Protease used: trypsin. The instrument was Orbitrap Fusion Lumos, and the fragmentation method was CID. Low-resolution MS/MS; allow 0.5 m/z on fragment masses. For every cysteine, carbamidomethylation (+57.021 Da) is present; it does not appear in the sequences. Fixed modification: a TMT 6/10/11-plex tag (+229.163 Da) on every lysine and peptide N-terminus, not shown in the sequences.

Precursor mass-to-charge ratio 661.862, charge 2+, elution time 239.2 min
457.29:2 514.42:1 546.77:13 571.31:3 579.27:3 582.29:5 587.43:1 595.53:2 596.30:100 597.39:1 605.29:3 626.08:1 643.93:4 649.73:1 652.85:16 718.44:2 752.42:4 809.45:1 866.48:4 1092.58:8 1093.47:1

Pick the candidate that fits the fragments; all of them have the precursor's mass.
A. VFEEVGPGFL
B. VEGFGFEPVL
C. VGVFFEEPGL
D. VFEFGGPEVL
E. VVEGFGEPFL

D - VFEFGGPEVL.

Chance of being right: 0.99
Marked peaks:
457.29 y4
571.31 y6
605.29 b3
752.42 b4
809.45 b5
866.48 b6
1092.58 b8
652.85 precursor-H2O++
1093.47 b8 iso1